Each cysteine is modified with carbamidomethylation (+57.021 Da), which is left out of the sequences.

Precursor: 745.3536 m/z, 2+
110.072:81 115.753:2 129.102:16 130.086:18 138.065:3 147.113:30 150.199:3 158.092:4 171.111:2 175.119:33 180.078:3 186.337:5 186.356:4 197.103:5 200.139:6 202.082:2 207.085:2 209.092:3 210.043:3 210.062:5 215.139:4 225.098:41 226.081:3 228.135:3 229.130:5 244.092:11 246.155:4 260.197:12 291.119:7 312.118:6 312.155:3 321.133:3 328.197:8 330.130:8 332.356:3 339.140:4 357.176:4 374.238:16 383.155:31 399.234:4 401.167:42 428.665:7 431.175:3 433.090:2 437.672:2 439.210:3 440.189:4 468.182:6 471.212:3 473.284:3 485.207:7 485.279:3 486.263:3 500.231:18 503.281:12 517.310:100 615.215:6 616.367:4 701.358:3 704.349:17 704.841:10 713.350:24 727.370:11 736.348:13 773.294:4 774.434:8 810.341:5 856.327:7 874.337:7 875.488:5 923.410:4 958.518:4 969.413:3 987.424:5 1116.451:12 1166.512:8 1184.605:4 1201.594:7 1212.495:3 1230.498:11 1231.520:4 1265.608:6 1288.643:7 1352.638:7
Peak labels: 147.113 is y1 +K, 260.197 is y2 +I, 374.238 is y3 +N, 503.281 is y4 +E, 616.367 is y5 +I, 774.434 is y7 +GT, 875.488 is y8 +T, 1265.608 is y11 +NEM(+15.99), 1352.638 is y12 +S, 225.098 is b2 +HS, 339.140 is b3 +N, 468.182 is b4 +E, 615.215 is b5 +M(+15.99), 773.294 is b7 +TG, 874.337 is b8 +T, 437.672 is b8^2, 987.424 is b9 +I, 1116.451 is b10 +E, 1230.498 is b11 +N, 129.102 is y1-18, 130.086 is y1-17, 485.279 is y4-18, 486.263 is y4-17, 958.518 is y9-64, 1288.643 is y12-64, 207.085 is b2-18, 321.133 is b3-18, 810.341 is b8-64, 856.327 is b8-18, 428.665 is b8-18^2, 969.413 is b9-18, 485.207 is b9-18^2, 1166.512 is b11-64, 1212.495 is b11-18, 197.103 is a2, 440.189 is a4, 713.350 is p-64^2, 736.348 is p-18^2, 200.139 is int NI-28, 202.082 is int SN, 215.139 is int TI, 226.081 is int NE-18, 228.135 is int NI, 244.092 is int NE, 357.176 is int IEN, 110.072 is imm H
Peptide call: HSNEM(+15.99)TGTIENIK (confidence 0.99)
Monoisotopic mass: 1488.6879 Da; Error: +3.2 ppm; Bond coverage: 12 of 12; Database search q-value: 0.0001; Measured neutral mass: 1488.693 Da

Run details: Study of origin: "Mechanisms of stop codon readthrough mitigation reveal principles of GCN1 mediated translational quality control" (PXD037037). The study's record names Caenorhabditis elegans and Homo sapiens. enzyme=trypsin. Measured on Q Exactive HF (HCD).